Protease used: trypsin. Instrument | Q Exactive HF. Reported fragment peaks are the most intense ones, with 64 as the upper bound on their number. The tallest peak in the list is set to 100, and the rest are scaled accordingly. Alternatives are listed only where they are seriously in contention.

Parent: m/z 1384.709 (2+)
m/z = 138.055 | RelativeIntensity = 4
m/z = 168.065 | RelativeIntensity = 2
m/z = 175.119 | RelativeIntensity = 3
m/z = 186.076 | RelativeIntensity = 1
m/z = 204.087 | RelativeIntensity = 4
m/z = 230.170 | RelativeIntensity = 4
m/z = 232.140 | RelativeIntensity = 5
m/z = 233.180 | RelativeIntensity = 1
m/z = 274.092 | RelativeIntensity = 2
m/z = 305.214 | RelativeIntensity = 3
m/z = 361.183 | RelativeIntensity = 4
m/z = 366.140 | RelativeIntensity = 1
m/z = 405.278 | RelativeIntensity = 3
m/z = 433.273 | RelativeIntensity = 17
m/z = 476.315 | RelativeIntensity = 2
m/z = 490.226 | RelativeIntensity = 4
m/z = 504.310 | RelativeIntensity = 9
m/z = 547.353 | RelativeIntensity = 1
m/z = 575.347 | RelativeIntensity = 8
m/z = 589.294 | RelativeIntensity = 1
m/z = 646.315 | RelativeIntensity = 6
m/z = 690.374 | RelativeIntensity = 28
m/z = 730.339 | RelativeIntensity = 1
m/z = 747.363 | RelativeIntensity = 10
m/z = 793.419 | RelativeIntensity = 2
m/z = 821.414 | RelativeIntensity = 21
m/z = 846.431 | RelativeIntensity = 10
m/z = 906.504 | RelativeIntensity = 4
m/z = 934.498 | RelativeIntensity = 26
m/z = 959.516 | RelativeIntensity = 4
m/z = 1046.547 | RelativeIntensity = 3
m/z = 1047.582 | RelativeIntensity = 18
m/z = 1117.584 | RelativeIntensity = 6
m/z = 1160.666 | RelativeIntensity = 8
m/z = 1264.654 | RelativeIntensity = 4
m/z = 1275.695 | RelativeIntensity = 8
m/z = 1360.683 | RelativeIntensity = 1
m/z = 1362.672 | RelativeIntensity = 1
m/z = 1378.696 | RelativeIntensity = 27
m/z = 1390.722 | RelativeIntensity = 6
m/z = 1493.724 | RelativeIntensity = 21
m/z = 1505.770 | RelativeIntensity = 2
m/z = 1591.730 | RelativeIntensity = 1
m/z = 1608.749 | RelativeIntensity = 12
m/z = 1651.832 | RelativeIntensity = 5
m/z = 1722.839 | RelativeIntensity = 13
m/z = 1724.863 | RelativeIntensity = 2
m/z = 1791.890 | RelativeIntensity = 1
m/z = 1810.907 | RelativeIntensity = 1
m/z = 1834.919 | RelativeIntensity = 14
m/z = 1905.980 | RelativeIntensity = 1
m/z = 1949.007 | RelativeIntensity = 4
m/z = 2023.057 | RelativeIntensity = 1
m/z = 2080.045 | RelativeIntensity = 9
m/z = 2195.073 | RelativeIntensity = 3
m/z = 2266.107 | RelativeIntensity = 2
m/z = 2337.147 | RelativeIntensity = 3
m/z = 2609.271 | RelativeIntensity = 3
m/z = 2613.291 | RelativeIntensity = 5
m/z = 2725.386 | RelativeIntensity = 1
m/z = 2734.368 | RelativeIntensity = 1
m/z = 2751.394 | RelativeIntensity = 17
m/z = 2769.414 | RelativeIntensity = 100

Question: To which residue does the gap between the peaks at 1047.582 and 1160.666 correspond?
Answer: The residue mass of leucine or isoleucine (L/I) is 113.084, which matches the gap of 113.084.

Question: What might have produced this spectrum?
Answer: (tmtpro)-QAADMILLDDNFASIVTGVEEGR (99%)

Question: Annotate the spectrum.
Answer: y1+ 175.119, y2+ 232.140, cleaved tag 305.214, y3+ 361.183, a1+ 405.278, b1+ 433.273, a2+ 476.315, y4+ 490.226, b2+ 504.310, a3+ 547.353, b3+ 575.347, y5+ 589.294, y6+ 646.315, b4+ 690.374, y7-NH3+ 730.339, y7+ 747.363, a5+ 793.419, b5+ 821.414, y8+ 846.431, a6+ 906.504, b6+ 934.498, y9+ 959.516, y10+ 1046.547, b7+ 1047.582, y11+ 1117.584, b8+ 1160.666, y12+ 1264.654, b9+ 1275.695, y13-H2O+ 1360.683, y13+ 1378.696, b10+ 1390.722, y14+ 1493.724, y15-NH3+ 1591.730, y15+ 1608.749, b12+ 1651.832, b14-H2O+ 1791.890, y17+ 1834.919

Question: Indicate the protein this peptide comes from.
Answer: Sodium/potassium-transporting ATPase subunit alpha-1 (Atp1a1, P06685), residues 744 to 766 (other genes whose proteins hold it: 4).

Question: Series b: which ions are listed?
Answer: b1, b2, b3, b4, b5, b6, b7, b8, b9, b10 and b12.